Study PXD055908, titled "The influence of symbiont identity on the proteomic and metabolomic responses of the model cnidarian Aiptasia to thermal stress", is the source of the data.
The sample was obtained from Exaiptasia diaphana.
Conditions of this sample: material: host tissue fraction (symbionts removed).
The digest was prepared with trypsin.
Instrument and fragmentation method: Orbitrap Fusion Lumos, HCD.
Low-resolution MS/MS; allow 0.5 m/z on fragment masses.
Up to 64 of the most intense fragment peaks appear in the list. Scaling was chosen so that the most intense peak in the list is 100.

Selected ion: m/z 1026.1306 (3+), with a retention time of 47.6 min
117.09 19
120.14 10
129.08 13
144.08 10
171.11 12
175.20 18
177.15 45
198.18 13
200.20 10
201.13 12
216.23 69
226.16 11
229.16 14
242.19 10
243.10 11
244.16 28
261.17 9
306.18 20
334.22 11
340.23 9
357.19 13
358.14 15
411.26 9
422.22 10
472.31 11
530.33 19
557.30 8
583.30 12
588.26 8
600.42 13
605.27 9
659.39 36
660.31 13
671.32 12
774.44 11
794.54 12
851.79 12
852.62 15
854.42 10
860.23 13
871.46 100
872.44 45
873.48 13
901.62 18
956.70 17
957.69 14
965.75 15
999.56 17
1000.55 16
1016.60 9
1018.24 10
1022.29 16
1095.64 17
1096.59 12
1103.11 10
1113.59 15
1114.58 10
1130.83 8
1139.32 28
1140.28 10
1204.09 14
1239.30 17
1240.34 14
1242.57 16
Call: [Carbamidomethyl]-SVNNQAESFLQVDDDDENKPDENQIR (moderate, 65%)
Neutral mass: 3075.370 Da
Marked peaks:
a1+: 117.09
immonium F: 120.14
y1+: 175.20
a2+: 216.23
b2-H2O+: 226.16
b2+: 244.16
b3-H2O+: 340.23
b3+: 358.14
b4+: 472.31
y4+: 530.33
y9++: 557.30
b5-NH3+: 583.30
b5+: 600.42
y5+: 659.39
y5+ iso1: 660.31
b6+: 671.32
y6+: 774.44
y13++: 794.54
y7-NH3+: 854.42
y7+: 871.46
y7+ iso1: 872.44
y15++: 901.62
y16++: 965.75
y8+: 999.56
y17++: 1022.29
y18++ or y9-H2O+: 1095.64
y9+: 1113.59
y9+ iso1: 1114.58
y19++: 1139.32
y21++: 1239.30
y10+: 1242.57